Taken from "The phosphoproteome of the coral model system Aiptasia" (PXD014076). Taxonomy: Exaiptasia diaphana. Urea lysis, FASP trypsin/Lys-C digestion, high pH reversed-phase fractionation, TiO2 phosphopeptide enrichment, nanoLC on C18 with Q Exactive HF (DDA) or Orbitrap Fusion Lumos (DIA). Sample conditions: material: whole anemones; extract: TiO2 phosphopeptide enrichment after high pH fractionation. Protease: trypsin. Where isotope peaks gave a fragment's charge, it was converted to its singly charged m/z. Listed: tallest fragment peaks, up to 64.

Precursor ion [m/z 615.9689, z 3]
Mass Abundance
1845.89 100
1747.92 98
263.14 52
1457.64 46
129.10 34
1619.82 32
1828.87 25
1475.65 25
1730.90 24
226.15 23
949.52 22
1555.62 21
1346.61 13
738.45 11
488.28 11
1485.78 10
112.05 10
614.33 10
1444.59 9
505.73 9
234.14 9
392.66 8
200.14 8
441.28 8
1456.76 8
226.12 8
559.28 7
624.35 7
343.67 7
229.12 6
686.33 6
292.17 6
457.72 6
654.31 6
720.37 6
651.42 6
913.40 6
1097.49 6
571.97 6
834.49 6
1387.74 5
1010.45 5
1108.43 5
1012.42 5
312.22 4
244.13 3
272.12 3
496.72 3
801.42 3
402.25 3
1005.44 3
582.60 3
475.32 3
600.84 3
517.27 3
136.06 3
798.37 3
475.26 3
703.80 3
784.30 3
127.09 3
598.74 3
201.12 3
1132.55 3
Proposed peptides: {"KYS(ph)TSHLDAFKPKPF": "moderate, 65%", "KYSTS(ph)HLDAFKPKPF": "very low, 20%", "KYST(ph)SHLDAFKPKPF": "very low, 10%"}
Same sequence; the site is what is uncertain.
From protein: Uncharacterized protein (A0A913XAP5)
Organism: Exaiptasia diaphana
Assignments for the leading candidate:
1845.89 → precursor
263.14 → y2
1619.82 → y14-H3PO4
949.52 → y8
488.28 → y4
1485.78 → b13-H3PO4
392.66 → b6^2+
1456.76 → y13-H3PO4
343.67 → b6-H3PO4^2+
686.33 → b6-H3PO4
292.17 → b2
457.72 → b8-H3PO4^2+
834.49 → y7
1387.74 → y12
1012.42 → b8
475.26 → y8^2+
784.30 → b6
1132.55 → b10-H3PO4